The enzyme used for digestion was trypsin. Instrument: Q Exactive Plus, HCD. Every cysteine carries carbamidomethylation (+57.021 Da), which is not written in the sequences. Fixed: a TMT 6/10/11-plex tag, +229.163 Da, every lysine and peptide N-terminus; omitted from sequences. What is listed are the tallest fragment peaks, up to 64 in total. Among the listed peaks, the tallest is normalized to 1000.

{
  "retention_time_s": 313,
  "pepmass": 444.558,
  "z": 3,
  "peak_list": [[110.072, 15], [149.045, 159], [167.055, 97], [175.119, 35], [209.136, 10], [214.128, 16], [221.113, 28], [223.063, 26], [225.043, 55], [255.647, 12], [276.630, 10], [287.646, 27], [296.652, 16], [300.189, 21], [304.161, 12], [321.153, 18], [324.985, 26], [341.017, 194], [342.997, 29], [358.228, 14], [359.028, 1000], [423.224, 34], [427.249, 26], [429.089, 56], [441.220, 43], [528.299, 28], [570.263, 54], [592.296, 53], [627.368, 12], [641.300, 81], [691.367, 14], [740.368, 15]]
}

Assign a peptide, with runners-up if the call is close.
QSM[+15.9949]VAEHER
Reliability: 99%

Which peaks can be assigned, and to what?
Imm-H: 110.072
y1+: 175.119
y3++: 221.113
y4-H2O++: 276.630
y2+: 304.161
y5++: 321.153
b1+: 358.228
precursor-CH4SO+++: 423.224
b2-H2O+: 427.249
y3+: 441.220
b3-CH4SO+: 528.299
y4+: 570.263
b3+: 592.296
b4-CH4SO+: 627.368
y5+: 641.300
b4+: 691.367
y6+: 740.368

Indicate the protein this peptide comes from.
Adenylosuccinate lyase (DQK91_02565, A0A6P1ZM09), residues 308 to 316.

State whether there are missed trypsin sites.
There are none.